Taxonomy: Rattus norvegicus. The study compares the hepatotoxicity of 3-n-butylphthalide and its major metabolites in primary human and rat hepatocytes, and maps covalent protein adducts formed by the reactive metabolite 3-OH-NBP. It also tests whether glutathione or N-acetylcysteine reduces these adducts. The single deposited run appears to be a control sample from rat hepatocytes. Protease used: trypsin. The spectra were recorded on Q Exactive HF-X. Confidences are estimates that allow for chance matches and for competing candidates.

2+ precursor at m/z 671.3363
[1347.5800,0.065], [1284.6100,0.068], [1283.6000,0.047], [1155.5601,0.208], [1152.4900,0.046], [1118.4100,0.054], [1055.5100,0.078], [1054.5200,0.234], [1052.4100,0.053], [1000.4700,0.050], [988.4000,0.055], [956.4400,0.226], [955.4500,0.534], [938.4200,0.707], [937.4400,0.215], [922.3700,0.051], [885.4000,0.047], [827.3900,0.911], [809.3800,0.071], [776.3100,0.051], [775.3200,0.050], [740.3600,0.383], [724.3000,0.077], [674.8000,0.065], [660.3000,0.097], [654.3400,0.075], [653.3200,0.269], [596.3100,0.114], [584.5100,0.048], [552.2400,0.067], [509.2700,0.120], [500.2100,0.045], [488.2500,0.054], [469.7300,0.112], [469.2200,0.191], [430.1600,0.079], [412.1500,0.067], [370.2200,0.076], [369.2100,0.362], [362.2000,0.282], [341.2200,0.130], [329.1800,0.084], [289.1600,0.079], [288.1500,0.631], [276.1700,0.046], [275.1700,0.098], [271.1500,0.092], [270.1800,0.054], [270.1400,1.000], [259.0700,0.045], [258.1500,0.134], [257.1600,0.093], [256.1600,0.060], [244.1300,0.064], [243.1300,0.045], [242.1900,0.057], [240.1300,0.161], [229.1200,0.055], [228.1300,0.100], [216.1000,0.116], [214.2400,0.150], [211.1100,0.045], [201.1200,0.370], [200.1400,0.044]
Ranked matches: {"SVTVQSSGSFSQK": "99%"}
PTMs: none; Calculated monoisotopic mass: 1340.6572 Da; Bonds covered: 10 of 12; Observed mass: 1340.658 Da; Residues whose order the peaks leave open: S1-V2, Q12-K13
Ions assigned: {"b(3)-H2O": 270.1400, "y(8)": 827.3900, "y(9)-NH3": 938.4200, "b(3)": 288.1500, "y(9)": 955.4500, "y(7)": 740.3600, "b(4)-H2O": 369.2100, "y(3)": 362.2000, "y(6)": 653.3200, "y(10)": 1054.5200, "y(9)-H2O": 937.4400, "y(11)": 1155.5601, "y(9)-H2O^2+": 469.2200, "y(2)-NH3": 258.1500, "y(4)": 509.2700, "y(5)": 596.3100, "y(2)": 275.1700, "y(2)-H2O": 257.1600, "int(TVQ)": 329.1800, "y(8)-H2O": 809.3800}